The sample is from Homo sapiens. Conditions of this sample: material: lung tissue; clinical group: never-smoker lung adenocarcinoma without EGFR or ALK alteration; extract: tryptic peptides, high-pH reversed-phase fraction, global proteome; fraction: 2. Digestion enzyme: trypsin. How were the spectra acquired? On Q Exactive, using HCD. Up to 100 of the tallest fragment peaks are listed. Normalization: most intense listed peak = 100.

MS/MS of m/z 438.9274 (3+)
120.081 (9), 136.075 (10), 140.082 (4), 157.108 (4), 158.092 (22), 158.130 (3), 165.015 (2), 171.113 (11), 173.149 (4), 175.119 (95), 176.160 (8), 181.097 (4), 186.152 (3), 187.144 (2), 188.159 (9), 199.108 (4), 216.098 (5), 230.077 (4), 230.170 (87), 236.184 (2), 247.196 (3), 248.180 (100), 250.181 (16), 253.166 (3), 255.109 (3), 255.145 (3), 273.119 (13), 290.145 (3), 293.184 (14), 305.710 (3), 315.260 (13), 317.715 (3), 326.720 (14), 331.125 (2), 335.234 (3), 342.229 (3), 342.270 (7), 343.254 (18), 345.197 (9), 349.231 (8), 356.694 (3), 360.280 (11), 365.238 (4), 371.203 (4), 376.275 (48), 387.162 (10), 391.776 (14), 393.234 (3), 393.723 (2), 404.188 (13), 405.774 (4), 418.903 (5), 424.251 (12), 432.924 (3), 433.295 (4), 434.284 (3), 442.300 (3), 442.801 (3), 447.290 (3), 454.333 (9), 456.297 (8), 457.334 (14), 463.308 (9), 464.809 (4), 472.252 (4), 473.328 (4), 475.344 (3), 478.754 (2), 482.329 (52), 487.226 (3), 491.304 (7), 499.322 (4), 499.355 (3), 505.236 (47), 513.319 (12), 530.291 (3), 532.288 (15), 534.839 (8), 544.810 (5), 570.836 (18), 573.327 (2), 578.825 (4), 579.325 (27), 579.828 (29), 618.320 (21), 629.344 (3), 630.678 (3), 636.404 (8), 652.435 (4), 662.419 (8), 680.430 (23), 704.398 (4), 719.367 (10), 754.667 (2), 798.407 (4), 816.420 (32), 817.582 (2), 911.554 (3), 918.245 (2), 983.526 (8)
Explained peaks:
- 157.108: y1-H2O
- 158.092: y1-NH3
- 171.113: int(PT-CO)
- 175.119: y1
- 181.097: int(PT-H2O)
- 199.108: int(PT)
- 216.098: int(TN)
- 230.077: int(ND)
- 230.170: tag ion
- 250.181: b2 2+
- 273.119: y2-NH3
- 290.145: y2
- 315.260: a1
- 331.125: int(TND)
- 343.254: b1
- 349.231: b4 2+
- 387.162: y3-NH3
- 404.188: y3
- 405.774: b5 2+
- 432.924: precursor-H2O 3+
- 447.290: b6-H2O 2+
- 456.297: b6 2+
- 482.329: b2-NH3
- 487.226: y4-H2O
- 499.355: b2
- 505.236: y4
- 513.319: b7 2+
- 570.836: b8 2+
- 618.320: y5
- 680.430: b4-NH3
- 719.367: y6
- 798.407: y7-H2O
- 816.420: y7
Peptide matches: {"(tmt)-LRPTITNDR": "99%"}
Modified residues: a TMT 6/10/11-plex tag on the N-terminus
Calculated mass: 1313.7618 Da
Mass error: -1.1 ppm
Intensity explained: 51%
Cleavages seen: 8 of 8
Measured neutral mass: 1313.760 Da
Order not shown by the fragments: none